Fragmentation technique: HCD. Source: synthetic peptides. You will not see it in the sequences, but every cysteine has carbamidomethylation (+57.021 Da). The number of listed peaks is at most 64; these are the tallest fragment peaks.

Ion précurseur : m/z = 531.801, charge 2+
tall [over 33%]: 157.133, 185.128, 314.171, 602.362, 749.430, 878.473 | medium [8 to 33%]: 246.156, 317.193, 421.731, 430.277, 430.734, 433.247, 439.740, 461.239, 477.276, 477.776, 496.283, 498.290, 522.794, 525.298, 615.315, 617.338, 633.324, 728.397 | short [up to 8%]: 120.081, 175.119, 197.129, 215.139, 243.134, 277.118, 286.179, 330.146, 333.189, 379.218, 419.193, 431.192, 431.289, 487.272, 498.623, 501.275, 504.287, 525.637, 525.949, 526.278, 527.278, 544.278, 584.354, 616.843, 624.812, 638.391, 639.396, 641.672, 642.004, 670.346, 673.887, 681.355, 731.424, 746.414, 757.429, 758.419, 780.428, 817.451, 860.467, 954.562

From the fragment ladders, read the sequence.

Charge 2+ and m/z 531.801 put the neutral mass of the precursor at 1061.587 Da.

Reading from the C-terminal end, the y series starts at water plus a proton (19.018):
y1 175.119: +156.101 = R
y2 246.156: +71.037 = A
y3 317.193: +71.037 = A
y4 430.277: +113.084 = L/I
y6 602.362: +172.085 = a gap that could be A + T
y7 749.430: +147.068 = F
y8 878.473: +129.043 = E
Taking the last y ion from MH+ leaves 184.12 = a gap that could be A + L/I

The b-ion series, read from the N-terminus, with a start of 1.007 (one proton):
b2 185.128: +184.121 = a gap that could be A + L/I
b3 314.171: +129.043 = E
b4 461.239: +147.068 = F
b6 633.324: +172.085 = a gap that could be A + T
b7 746.414: +113.090 = L/I
b8 817.451: +71.037 = A
Last b -> MH+ - H2O (whole peptide): 227.13 = a gap that could be A + R, or L/I + N, or Q + V

From these steps alone: [gap 184.121]EF[gap 172.085]LAAR. Read L as L or I.

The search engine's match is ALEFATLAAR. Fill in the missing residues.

The gap of 184.121 is AL, calculated 184.121.
The gap of 172.085 is AT, calculated 172.085.
Calculated mass 1061.587 Da; observed 1061.587 Da.

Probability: 99%
Explained peaks: 175.119 = y1, 246.156 = y2, 317.193 = y3, 430.277 = y4, 602.362 = y6, 749.430 = y7, 878.473 = y8, 439.740 = y8++, 496.283 = y9++, 185.128 = b2, 314.171 = b3, 461.239 = b4, 633.324 = b6, 746.414 = b7, 817.451 = b8, 584.354 = y6-H2O, 731.424 = y7-H2O, 860.467 = y8-H2O, 430.734 = y8-H2O++, 487.272 = y9-H2O++, 615.315 = b6-H2O, 728.397 = b7-H2O, 157.133 = a2, 286.179 = a3, 433.247 = a4, 522.794 = parent-H2O++, 197.129 = int TL-H2O, 215.139 = int TL, 243.134 = int LE, 277.118 = int EF, 120.081 = Imm-F